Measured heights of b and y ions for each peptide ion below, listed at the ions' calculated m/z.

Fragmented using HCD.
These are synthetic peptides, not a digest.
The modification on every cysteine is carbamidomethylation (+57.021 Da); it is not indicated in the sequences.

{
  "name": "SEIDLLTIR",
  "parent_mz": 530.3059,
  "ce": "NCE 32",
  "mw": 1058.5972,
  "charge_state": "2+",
  "mzs": [175.119, 217.082, 251.671, 288.203, 308.213, 330.166, 389.251, 422.269, 445.193, 502.335, 558.277, 615.419, 671.361, 730.446, 772.409, 843.530, 972.572],
  "intensities": [11, 100, 1, 6, 1, 6, 30, 1, 10, 41, 2, 49, 1, 91, 1, 64, 1],
  "ann": ["y1+", "b2+", "y4++", "y2+", "y5++", "b3+", "y3+", "y7++", "b4+", "y4+", "b5+", "y5+", "b6+", "y6+", "b7+", "y7+", "y8+"]
}

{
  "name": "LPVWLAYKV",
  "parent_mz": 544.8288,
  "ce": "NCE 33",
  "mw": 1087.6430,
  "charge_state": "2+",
  "mzs": [118.086, 211.144, 246.181, 409.245, 488.287, 496.292, 593.366, 779.445, 975.566],
  "intensities": [31, 70, 85, 44, 95, 43, 44, 100, 40],
  "ann": ["y1+", "b2+", "y2+", "y3+", "y8++", "b4+", "y5+", "y6+", "y8+"]
}

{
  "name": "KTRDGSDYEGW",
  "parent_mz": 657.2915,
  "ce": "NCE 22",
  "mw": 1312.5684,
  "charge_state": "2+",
  "mzs": [205.097, 262.119, 391.161, 462.215, 501.278, 526.736, 554.225, 555.247, 558.299, 760.358, 813.305, 923.422, 1052.464, 1084.433, 1109.486, 1185.481],
  "intensities": [27, 52, 8, 7, 24, 100, 28, 77, 5, 51, 10, 25, 60, 6, 38, 20],
  "ann": ["y1+", "y2+", "y3+", "b8++", "b4+", "b9++", "y4+", "b10++", "b5+", "b7+", "y7+", "b8+", "b9+", "y9+", "b10+", "y10+"]
}

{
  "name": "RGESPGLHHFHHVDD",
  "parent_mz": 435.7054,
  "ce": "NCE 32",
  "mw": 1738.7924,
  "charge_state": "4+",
  "mzs": [134.045, 214.130, 249.072, 343.172, 348.140, 386.181, 417.714, 430.204, 437.539, 453.696, 485.199, 486.244, 522.226, 536.259, 559.778, 578.768, 584.279, 607.279, 622.258, 628.308, 655.805, 696.837, 697.363, 769.326, 834.422, 906.385, 971.481, 1043.444, 1118.549],
  "intensities": [13, 28, 14, 100, 3, 1, 2, 80, 5, 5, 19, 5, 10, 3, 6, 3, 14, 15, 10, 10, 8, 1, 7, 7, 8, 12, 1, 2, 1],
  "ann": ["y1+", "b2+", "y2+", "b3+", "y3+", "y9+++", "b8++", "b4+", "y11+++", "y7++", "y4+", "b9++", "y8++", "b14+++", "b10++", "y9++", "b6+", "y10++", "y5+", "b11++", "y11++", "b12++", "b7+", "y6+", "b8+", "y7+", "b9+", "y8+", "b10+"]
}